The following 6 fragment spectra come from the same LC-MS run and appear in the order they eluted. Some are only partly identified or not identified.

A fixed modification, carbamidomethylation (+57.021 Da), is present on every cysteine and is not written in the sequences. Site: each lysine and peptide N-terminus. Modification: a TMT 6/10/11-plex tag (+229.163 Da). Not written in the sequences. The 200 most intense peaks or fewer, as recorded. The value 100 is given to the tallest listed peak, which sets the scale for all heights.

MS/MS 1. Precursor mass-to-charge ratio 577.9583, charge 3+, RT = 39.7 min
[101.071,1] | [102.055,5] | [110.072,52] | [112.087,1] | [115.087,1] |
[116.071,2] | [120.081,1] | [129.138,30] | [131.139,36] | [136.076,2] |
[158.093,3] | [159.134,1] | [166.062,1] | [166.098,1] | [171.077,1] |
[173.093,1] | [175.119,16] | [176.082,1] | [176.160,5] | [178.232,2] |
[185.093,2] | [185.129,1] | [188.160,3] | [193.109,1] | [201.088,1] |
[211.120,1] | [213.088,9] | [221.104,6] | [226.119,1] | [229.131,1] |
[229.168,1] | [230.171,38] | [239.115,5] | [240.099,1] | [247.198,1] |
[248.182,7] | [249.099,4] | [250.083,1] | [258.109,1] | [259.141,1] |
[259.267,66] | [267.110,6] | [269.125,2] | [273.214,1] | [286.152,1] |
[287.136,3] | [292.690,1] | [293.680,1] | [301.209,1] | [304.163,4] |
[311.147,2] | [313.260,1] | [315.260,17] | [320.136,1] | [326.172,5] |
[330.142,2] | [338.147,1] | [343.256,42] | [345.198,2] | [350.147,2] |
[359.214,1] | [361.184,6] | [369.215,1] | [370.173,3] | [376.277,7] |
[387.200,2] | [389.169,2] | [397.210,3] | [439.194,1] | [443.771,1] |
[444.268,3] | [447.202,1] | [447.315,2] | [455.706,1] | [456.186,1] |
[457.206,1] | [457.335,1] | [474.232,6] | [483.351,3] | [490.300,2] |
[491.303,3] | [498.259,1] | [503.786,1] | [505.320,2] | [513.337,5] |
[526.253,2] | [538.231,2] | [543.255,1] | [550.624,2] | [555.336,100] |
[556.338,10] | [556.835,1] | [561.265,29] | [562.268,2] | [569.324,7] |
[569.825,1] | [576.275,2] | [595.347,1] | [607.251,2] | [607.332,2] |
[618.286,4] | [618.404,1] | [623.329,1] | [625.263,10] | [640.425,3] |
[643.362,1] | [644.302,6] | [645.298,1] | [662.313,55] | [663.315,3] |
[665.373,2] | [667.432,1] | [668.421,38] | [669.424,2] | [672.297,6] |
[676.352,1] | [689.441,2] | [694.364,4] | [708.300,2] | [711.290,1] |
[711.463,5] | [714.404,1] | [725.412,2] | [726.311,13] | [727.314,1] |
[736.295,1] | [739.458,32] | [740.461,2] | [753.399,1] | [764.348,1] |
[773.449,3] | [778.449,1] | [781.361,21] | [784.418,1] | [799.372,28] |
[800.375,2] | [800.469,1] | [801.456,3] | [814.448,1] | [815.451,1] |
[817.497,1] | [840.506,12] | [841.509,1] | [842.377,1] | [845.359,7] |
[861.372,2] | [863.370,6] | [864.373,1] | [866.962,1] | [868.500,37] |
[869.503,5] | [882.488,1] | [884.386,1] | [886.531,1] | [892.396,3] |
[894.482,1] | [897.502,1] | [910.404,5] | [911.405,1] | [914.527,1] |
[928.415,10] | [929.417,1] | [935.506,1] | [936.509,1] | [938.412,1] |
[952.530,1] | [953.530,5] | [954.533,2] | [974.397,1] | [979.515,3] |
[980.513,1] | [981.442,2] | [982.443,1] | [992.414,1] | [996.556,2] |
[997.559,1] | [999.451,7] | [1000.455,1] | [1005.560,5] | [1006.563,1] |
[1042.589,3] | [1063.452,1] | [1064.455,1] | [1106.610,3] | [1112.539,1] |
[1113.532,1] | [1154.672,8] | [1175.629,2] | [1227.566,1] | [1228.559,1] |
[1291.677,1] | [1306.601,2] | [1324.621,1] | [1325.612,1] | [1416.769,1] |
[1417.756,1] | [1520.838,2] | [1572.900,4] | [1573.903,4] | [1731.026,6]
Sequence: LPDIAEHTSSM[Oxidation]ER at M+1 [99%]
Backbone bonds with an ion: 10 of 12 | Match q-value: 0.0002
Labelled peaks: 102.055 E immonium, 110.072 H immonium, 112.087 R-NH3 immonium, 129.138 reporter ion, 131.139 reporter ion, 158.093 y1-NH3, 173.093 int(AE-CO), 175.119 y1, 185.093 int(PD-CO), 185.129 int(IA), 201.088 int(AE), 211.120 int(HT-CO), 213.088 int(PD), 221.104 int(HT-H2O), 230.171 tag ion, 239.115 int(HT), 249.099 int(EH-H2O), 267.110 int(EH), 286.152 y2-H2O, 287.136 y2-NH3, 304.163 y2, 315.260 a1, 320.136 int(AEH-H2O), 326.172 int(PDI), 338.147 int(AEH), 343.256 b1, 387.200 y3-CH4SO, 397.210 int(PDIA), 439.194 int(AEHT), 474.232 y4-CH4SO, 526.253 int(PDIAE), 538.231 y4, 555.336 b3, 556.338 b3 isotope, 561.265 y5-CH4SO, 562.268 y5-CH4SO isotope, 607.251 y5-H2O, 625.263 y5, 640.425 a4, 662.313 y6-CH4SO, 663.315 int(PDIAEH), 668.421 b4, 669.424 b4 isotope, 708.300 y6-H2O, 711.463 a5, 726.311 y6, 727.314 y6 isotope, 739.458 b5, 740.461 b5 isotope, 799.372 y7-CH4SO, 800.375 y7-CH4SO isotope, 840.506 a6, 841.509 a6 isotope, 845.359 y7-H2O, 863.370 y7, 864.373 y7 isotope, 868.500 b6, 869.503 b6 isotope, 928.415 y8-CH4SO, 929.417 y8-CH4SO isotope, 974.397 y8-H2O, 992.414 y8, 999.451 y9-CH4SO, 1000.455 y9-CH4SO isotope, 1005.560 b7, 1006.563 b7 isotope, 1063.452 y9, 1064.455 y9 isotope, 1106.610 b8, 1112.539 y10-CH4SO, 1175.629 b9-H2O, 1227.566 y11-CH4SO, 1228.559 y11-CH4SO isotope, 1324.621 y12-CH4SO

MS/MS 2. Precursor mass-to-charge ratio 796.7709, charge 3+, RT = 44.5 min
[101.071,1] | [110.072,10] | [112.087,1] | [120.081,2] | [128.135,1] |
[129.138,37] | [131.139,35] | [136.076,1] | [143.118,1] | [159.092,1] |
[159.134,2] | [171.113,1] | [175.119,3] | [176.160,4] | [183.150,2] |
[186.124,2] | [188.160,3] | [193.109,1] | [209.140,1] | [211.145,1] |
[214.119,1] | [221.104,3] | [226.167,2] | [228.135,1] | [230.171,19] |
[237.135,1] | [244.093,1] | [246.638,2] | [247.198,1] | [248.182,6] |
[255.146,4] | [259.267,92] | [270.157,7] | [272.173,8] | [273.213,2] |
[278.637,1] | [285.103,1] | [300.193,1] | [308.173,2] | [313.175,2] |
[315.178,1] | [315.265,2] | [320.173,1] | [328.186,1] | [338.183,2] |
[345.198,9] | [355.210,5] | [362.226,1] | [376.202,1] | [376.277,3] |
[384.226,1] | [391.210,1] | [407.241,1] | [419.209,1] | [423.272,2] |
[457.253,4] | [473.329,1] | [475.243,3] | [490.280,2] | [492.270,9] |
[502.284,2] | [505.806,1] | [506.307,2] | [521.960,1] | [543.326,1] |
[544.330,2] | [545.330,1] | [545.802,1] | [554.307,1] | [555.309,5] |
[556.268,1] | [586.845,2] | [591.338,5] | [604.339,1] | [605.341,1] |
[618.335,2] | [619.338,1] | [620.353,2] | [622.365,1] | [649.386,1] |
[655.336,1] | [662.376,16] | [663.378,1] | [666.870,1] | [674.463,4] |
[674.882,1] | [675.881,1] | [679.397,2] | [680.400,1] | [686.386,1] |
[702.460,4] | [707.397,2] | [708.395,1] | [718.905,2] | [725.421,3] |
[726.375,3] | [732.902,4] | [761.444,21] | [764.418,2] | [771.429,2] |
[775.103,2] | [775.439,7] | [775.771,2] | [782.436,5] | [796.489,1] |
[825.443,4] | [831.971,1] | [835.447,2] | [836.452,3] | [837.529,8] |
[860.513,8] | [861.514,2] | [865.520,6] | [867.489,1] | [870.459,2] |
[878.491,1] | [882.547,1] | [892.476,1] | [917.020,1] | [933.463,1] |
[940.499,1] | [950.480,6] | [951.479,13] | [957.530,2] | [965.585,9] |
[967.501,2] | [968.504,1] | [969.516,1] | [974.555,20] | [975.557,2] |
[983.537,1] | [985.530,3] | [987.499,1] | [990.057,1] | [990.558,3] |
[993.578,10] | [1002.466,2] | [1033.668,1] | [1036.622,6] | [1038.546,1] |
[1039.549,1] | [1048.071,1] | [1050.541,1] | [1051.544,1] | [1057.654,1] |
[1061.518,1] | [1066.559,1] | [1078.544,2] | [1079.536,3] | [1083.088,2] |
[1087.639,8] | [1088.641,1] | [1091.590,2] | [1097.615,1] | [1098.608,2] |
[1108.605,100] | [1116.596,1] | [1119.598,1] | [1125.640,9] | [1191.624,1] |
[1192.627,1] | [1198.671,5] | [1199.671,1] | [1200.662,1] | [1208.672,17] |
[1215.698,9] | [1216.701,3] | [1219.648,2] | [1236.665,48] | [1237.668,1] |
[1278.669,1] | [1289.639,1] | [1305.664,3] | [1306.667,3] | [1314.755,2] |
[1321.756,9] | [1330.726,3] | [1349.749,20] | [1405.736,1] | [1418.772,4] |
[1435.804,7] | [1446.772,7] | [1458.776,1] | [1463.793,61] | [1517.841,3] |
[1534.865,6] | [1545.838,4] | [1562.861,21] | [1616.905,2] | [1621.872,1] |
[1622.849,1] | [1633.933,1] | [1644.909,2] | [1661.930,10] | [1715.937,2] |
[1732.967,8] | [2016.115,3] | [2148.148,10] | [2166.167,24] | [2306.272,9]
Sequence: DKYQDQLNVVAVHM[Oxidation]PR at M+1 [99%]
Backbone bonds with an ion: 15 of 15 | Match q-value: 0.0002
Labelled peaks: 101.071 Q immonium, 110.072 H immonium, 112.087 R-NH3 immonium, 128.135 reporter ion, 129.138 reporter ion, 131.139 reporter ion, 136.076 Y immonium, 143.118 int(VA-CO), 171.113 int(VA), 175.119 y1, 186.124 int(NV-CO), 209.140 int(VH-CO), 214.119 int(NV), 228.135 int(LN), 230.171 tag ion, 237.135 int(VH), 244.093 int(QD), 246.638 y4-CH4SO^2+, 255.146 y2-NH3, 272.173 y2, 278.637 y4^2+, 285.103 int(HM[Oxidation]), 308.173 int(AVH), 345.198 b1, 355.210 y3-CH4SO, 384.226 int(NVVA), 407.241 int(VAVH), 419.209 y3, 492.270 y4-CH4SO, 545.802 b5-H2O^2+, 556.268 y4, 591.338 y5-CH4SO, 649.386 int(KYQ), 655.336 y5, 662.376 y6-CH4SO, 663.378 y6-CH4SO isotope, 666.870 b7-NH3^2+, 674.463 a2, 702.460 b2, 726.375 y6, 761.444 y7-CH4SO, 764.418 int(KYQD), 775.103 parent-CH4SO^3+, 775.439 parent-CH4SO^3+ isotope, 775.771 parent-CH4SO^3+ 2nd isotope, 825.443 y7, 837.529 a3, 860.513 y8-CH4SO, 861.514 y8-CH4SO isotope, 865.520 b3, 965.585 a4, 974.555 y9-CH4SO, 975.557 y9-CH4SO isotope, 993.578 b4, 1038.546 y9, 1039.549 y9 isotope, 1087.639 y10-CH4SO, 1088.641 y10-CH4SO isotope, 1091.590 b5-NH3, 1108.605 b5, 1208.672 a6, 1215.698 y11-CH4SO, 1216.701 y11-CH4SO isotope, 1219.648 b6-NH3, 1236.665 b6, 1237.668 b6 isotope, 1321.756 a7, 1330.726 y12-CH4SO, 1349.749 b7, 1435.804 a8, 1446.772 b8-NH3, 1458.776 y13-CH4SO, 1463.793 b8, 1534.865 a9, 1545.838 b9-NH3, 1562.861 b9, 1633.933 a10, 1644.909 b10-NH3, 1661.930 b10, 1715.937 b11-NH3, 1732.967 b11

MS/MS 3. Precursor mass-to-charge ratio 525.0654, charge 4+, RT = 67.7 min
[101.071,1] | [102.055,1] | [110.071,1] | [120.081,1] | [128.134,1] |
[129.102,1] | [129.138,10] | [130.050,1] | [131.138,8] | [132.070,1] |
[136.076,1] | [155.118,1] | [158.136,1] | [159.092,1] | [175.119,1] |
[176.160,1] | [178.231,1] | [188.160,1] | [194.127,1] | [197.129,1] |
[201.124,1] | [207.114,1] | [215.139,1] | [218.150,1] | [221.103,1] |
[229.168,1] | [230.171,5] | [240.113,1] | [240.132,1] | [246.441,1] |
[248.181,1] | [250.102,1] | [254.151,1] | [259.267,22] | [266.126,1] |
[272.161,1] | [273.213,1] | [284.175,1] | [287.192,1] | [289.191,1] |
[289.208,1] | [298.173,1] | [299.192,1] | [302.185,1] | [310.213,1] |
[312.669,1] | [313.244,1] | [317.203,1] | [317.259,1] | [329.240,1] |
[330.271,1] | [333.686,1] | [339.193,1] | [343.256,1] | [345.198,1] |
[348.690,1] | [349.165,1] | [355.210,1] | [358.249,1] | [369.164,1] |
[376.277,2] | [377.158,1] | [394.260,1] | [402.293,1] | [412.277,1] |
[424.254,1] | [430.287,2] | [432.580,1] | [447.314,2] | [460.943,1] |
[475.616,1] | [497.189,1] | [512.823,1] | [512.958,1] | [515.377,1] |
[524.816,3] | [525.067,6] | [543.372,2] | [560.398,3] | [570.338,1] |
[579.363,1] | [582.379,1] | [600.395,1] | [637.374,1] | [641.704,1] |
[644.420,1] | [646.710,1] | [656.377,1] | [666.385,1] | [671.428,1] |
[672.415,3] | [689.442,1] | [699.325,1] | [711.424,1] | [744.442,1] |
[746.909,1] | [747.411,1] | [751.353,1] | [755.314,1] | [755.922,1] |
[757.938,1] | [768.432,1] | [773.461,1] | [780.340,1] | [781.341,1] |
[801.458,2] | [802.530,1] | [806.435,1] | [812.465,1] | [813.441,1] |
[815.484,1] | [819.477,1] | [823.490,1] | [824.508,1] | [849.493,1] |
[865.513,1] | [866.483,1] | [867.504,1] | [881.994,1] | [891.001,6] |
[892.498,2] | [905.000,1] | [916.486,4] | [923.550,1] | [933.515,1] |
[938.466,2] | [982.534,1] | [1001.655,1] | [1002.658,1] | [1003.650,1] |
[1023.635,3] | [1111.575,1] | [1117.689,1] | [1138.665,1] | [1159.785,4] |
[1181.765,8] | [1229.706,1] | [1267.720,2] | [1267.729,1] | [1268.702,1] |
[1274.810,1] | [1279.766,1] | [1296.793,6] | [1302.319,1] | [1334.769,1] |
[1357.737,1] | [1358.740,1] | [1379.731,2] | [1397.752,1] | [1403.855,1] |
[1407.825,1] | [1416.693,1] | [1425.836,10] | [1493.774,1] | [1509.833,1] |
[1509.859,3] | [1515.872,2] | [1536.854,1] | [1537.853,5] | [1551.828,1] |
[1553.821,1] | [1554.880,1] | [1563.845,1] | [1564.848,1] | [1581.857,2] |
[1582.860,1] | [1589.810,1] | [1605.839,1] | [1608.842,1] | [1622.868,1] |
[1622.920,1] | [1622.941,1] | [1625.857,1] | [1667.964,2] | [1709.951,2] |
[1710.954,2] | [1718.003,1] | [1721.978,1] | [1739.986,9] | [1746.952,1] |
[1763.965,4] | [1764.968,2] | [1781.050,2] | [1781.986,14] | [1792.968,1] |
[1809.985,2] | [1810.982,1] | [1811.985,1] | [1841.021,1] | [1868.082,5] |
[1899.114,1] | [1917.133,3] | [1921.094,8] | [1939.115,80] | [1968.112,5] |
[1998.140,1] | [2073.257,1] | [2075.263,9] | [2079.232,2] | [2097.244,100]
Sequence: SLLEEDKIELAK with a sodium ion in place of a proton (+21.982 Da) (unlocalised) [90%]
Labelled peaks: 102.055 E immonium, 128.134 reporter ion, 129.138 reporter ion, 131.138 reporter ion, 230.171 tag ion, 289.208 a1, 317.203 b1, 376.277 y1, 402.293 a2, 412.277 b2-H2O, 430.287 b2, 447.314 y2, 515.377 a3, 525.067 parent^4+, 543.372 b3, 560.398 y3, 582.379 y6-H2O^2+, 637.374 b7^2+, 644.420 a4, 672.415 b4, 711.424 y4, 773.461 a5, 801.458 b5, 824.508 y5, 916.486 b6, 1181.765 y6, 1279.766 y7-NH3, 1296.793 y7, 1407.825 y8-H2O, 1425.836 y8, 1509.859 a9, 1537.853 b9, 1554.880 y9, 1667.964 y10, 1721.978 b11, 1781.050 y11, 2097.244 parent

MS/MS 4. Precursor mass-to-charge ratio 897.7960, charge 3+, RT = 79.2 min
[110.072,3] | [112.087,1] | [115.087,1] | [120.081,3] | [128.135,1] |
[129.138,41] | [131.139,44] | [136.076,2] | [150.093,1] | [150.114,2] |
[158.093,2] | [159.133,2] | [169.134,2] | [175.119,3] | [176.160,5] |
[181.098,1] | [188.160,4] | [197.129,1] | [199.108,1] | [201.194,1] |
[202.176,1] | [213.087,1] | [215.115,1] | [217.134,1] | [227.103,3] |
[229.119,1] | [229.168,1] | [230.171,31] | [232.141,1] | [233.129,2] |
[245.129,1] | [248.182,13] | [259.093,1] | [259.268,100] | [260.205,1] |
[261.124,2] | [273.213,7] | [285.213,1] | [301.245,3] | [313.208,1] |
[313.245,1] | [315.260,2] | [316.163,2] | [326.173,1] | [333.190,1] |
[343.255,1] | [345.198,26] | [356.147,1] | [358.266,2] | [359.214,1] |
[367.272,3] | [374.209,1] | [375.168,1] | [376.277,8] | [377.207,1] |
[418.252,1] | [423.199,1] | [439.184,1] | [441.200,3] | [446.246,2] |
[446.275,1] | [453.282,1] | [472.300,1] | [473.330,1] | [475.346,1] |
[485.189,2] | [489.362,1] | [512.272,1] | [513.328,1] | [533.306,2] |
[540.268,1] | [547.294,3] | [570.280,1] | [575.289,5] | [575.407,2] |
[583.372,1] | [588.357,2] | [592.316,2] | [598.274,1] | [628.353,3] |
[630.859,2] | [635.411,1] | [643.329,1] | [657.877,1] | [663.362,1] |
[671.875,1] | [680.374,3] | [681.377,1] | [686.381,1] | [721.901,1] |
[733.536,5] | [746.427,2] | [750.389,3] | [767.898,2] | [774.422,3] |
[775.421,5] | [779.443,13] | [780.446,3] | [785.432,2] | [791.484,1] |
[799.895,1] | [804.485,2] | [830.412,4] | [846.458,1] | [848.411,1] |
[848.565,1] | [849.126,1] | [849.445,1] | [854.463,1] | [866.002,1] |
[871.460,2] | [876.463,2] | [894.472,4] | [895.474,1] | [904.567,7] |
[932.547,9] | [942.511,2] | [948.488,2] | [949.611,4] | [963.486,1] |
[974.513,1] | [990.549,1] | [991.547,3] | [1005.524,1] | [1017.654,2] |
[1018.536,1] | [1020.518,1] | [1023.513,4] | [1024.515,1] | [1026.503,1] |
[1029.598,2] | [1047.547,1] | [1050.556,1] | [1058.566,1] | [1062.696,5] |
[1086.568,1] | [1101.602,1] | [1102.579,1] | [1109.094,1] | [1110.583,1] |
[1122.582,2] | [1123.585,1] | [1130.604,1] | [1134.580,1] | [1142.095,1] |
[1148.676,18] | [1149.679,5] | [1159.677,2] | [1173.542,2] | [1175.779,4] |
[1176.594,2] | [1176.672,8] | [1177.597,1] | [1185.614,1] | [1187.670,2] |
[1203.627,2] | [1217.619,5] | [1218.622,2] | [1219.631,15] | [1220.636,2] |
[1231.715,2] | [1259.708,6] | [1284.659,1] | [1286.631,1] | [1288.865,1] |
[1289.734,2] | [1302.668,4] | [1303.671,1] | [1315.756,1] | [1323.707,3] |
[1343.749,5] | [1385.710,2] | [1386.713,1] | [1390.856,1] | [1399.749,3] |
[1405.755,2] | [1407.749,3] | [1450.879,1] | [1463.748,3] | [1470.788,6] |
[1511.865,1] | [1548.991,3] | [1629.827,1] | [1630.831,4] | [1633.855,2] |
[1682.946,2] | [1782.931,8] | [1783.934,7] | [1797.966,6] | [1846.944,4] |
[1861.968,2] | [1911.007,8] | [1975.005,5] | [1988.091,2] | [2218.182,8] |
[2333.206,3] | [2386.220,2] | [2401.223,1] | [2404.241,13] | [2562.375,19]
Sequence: STEINHDM[Oxidation]LVAAAEAIAACTK at M+1 [40%] / anything else [60%]
Labelled peaks: 110.072 H immonium, 128.135 reporter ion, 129.138 reporter ion, 131.139 reporter ion, 230.171 tag ion, 358.266 y1-H2O, 376.277 y1, 418.252 b2, 547.294 b3, 746.427 a5, 774.422 b5, 775.421 b5 isotope, 1026.503 b7, 1173.542 b8, 1286.631 b9, 1385.710 b10, 1386.713 b10 isotope

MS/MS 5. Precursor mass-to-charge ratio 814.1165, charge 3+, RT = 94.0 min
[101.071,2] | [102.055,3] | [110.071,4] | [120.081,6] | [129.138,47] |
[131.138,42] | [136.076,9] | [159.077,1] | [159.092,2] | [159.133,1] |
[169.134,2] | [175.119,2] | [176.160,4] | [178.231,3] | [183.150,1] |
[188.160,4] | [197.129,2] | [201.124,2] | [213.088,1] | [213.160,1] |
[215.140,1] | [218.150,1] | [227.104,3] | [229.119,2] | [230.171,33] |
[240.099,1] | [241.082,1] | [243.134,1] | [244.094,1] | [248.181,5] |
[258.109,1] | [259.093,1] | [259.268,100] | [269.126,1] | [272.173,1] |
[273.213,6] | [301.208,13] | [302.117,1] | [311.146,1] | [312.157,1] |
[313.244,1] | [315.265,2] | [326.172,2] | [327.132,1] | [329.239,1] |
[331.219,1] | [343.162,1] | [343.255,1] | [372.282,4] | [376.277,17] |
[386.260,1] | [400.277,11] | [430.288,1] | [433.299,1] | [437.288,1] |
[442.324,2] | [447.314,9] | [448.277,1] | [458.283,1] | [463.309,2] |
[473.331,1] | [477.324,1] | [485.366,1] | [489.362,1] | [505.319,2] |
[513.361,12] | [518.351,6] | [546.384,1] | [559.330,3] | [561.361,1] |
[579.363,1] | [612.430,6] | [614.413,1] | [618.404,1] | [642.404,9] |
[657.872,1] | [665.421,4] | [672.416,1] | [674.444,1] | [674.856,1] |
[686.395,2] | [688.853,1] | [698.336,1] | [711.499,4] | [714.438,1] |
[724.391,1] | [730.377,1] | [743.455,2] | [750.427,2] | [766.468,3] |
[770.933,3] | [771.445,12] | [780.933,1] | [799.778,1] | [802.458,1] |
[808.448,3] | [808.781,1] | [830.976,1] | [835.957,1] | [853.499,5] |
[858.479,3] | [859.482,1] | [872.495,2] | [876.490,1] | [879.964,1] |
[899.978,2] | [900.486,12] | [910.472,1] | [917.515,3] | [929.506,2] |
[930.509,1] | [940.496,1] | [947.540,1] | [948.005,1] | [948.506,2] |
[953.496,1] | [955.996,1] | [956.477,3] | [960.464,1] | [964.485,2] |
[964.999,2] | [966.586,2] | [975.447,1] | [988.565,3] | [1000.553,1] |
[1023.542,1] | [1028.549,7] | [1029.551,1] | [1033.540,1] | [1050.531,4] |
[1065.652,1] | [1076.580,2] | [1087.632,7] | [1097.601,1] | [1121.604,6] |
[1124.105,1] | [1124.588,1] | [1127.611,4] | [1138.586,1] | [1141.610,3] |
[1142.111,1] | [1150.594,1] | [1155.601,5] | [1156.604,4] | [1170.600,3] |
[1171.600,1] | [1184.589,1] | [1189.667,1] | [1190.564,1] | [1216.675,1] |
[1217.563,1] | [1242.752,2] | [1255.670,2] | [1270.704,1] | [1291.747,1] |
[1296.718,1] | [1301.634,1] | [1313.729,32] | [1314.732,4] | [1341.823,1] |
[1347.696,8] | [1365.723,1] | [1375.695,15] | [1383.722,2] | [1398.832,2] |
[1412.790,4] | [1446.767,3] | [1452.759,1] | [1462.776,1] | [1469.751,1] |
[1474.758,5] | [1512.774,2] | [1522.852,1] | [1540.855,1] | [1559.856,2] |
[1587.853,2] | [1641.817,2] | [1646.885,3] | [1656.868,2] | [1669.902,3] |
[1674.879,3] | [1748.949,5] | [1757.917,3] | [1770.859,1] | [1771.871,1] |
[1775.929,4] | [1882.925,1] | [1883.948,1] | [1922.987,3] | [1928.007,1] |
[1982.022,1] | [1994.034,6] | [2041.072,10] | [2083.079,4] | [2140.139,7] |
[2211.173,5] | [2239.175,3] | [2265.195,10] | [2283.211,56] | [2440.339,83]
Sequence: AVLEEEQVPEVLSTFAAK + a sodium ion in place of a proton (+21.982 Da) (site open) [90%]
Labelled peaks: 101.071 Q immonium, 102.055 E immonium, 120.081 F immonium, 129.138 reporter ion, 131.138 reporter ion, 230.171 tag ion, 273.213 a1, 301.208 b1, 372.282 a2, 376.277 y1, 400.277 b2, 430.288 y2-NH3, 447.314 y2, 485.366 a3, 513.361 b3, 518.351 y3, 614.413 a4, 642.404 b4, 665.421 y4, 743.455 a5, 766.468 y5, 770.933 y12^2+, 771.445 b5, 808.448 parent-NH3^3+, 808.781 parent-NH3^3+ isotope, 853.499 y6, 872.495 a6, 899.978 y14^2+, 900.486 b6, 966.586 y7, 1000.553 a7, 1028.549 b7, 1029.551 b7 isotope, 1065.652 y8, 1127.611 b8, 1216.675 y9, 1313.729 y10, 1314.732 y10 isotope, 1347.696 a10, 1375.695 b10, 1412.790 y11, 1446.767 a11, 1474.758 b11, 1522.852 y12-H2O, 1540.855 y12, 1559.856 a12, 1587.853 b12, 1646.885 a13, 1656.868 b13-H2O, 1669.902 y13, 1674.879 b13, 1757.917 b14-H2O, 1775.929 b14, 1922.987 b15, 1994.034 b16, 2041.072 y16, 2140.139 y17, 2440.339 parent

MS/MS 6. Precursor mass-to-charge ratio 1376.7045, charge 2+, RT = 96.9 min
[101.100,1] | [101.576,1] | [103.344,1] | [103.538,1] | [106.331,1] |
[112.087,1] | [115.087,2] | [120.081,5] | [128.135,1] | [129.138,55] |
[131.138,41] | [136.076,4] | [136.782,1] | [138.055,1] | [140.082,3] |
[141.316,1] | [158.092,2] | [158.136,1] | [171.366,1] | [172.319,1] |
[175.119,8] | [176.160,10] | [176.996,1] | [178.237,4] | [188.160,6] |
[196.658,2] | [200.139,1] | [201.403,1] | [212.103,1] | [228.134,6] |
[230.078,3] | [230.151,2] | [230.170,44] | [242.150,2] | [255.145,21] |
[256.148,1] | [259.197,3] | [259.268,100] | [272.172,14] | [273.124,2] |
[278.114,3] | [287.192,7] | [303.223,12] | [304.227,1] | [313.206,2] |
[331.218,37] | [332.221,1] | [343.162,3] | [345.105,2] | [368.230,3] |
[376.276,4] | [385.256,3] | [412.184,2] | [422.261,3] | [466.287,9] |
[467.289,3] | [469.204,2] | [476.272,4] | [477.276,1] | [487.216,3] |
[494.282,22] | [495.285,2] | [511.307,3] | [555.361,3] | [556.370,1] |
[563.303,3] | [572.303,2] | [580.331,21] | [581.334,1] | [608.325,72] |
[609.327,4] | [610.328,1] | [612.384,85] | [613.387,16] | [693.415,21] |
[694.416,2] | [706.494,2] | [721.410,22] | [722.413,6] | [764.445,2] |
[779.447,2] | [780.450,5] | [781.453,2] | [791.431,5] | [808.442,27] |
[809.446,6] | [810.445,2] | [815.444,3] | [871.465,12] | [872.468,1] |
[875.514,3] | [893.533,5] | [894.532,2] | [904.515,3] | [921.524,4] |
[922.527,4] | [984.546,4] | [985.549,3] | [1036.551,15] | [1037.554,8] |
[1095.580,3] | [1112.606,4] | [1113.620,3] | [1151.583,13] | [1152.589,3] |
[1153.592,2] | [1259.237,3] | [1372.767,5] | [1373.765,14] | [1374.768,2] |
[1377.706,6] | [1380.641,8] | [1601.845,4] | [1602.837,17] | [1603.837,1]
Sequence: TYNLSLDN[Deamidated]GGDFIQIGSDGGLLPR [90%]
Backbone bonds with an ion: 17 of 23
Labelled peaks: 112.087 R-NH3 immonium, 120.081 F immonium, 128.135 reporter ion, 129.138 reporter ion, 131.138 reporter ion, 136.076 Y immonium, 158.092 y1-NH3, 175.119 y1, 200.139 int(NL-CO), 228.134 int(NL), 230.078 int(N[Deamidated]GG), 230.170 tag ion, 242.150 int(IQ), 255.145 y2-NH3, 256.148 y2-NH3 isotope, 272.172 y2, 278.114 int(YN), 303.223 a1, 304.227 a1 isotope, 331.218 b1, 332.221 b1 isotope, 343.162 int(DGGL), 345.105 int(DN[Deamidated]GG), 368.230 y3-NH3, 385.256 y3, 466.287 a2, 467.289 a2 isotope, 476.272 b2-H2O, 477.276 b2-H2O isotope, 494.282 b2, 495.285 b2 isotope, 555.361 y5, 556.370 y5 isotope, 580.331 a3, 581.334 a3 isotope, 608.325 b3, 609.327 b3 isotope, 610.328 b3 2nd isotope, 612.384 y6, 613.387 y6 isotope, 693.415 a4, 694.416 a4 isotope, 721.410 b4, 722.413 b4 isotope, 780.450 a5, 781.453 a5 isotope, 808.442 b5, 809.446 b5 isotope, 810.445 b5 2nd isotope, 871.465 y9, 872.468 y9 isotope, 893.533 a6, 894.532 a6 isotope, 921.524 b6, 922.527 b6 isotope, 984.546 y10, 985.549 y10 isotope, 1036.551 b7, 1037.554 b7 isotope, 1095.580 y11-NH3, 1112.606 y11, 1151.583 b8, 1152.589 b8 isotope, 1153.592 b8 2nd isotope, 1372.767 y13, 1380.641 b11

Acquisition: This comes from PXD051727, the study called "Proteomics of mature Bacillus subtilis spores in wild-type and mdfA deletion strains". Derived from Bacillus subtilis PY79. The digesting enzyme was trypsin. The measurements were made on Orbitrap Fusion.